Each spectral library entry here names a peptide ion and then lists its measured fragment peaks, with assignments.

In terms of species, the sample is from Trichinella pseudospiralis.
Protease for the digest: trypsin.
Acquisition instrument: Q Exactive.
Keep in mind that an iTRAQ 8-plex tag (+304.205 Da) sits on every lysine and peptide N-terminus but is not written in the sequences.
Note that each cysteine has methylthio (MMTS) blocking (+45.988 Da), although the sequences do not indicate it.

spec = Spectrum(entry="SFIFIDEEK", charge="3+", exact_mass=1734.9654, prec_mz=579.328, ions=[(102.0553, 12, "immonium E"), (103.0546, 9), (110.0709, 7), (129.1019, 8), (136.0758, 9), (141.0928, 16), (143.1006, 11), (143.1093, 8), (145.0997, 13), (147.1089, 21), (159.1035, 5), (201.1827, 40), (203.1834, 25), (217.0810, 13, "int(DE-CO)"), (219.1925, 31), (221.1933, 21), (229.1177, 15, "int(ID)"), (233.1647, 27, "int(FI-CO)"), (245.0762, 14, "int(DE)"), (261.1600, 7, "int(FI)"), (305.2087, 13, "intact tag"), (344.1616, 8), (374.2308, 27), (376.1851, 8, "int(FID)"), (392.2410, 32, "b1"), (451.3149, 57, "y1"), (493.3055, 9), (511.3146, 21, "a2"), (521.2972, 28, "b2-H2O"), (539.3094, 100, "b2"), (562.3436, 8, "y2-H2O"), (624.3984, 30, "a3"), (652.3917, 99, "b3"), (691.3840, 7, "y3-H2O"), (709.4002, 16, "y3"), (771.4686, 13, "a4"), (799.4600, 45, "b4"), (824.4240, 30, "y4"), (942.4552, 9), (1413.1692, 12)])
How sure: 99%

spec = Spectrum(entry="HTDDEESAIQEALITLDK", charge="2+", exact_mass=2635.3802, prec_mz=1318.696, ions=[(110.0712, 13, "immonium H"), (126.0547, 67), (136.0751, 18), (138.0545, 87), (141.0927, 41), (143.0994, 24), (144.0647, 25), (145.1001, 36), (147.1091, 60), (159.1034, 18), (163.1107, 22), (166.1011, 15), (168.0651, 35), (175.1180, 16), (186.0752, 39), (201.1811, 59), (203.1832, 65), (204.0862, 88), (205.1896, 13), (219.1898, 45), (221.1940, 37), (305.2061, 34), (329.1443, 16, "int(QEA)"), (414.2701, 18, "a1"), (418.2911, 17), (423.1429, 23), (442.2662, 53, "b1"), (451.3123, 100, "y1"), (554.1849, 14), (566.3331, 24, "y2"), (658.3367, 20, "b3"), (773.3639, 29, "b4"), (780.3506, 13, "b11++"), (780.4696, 33, "y4"), (863.4516, 16), (893.5461, 13, "y5"), (953.4703, 57), (1189.5175, 17, "b8"), (1302.5935, 21, "b9"), (1559.7175, 13)])
How sure: 99%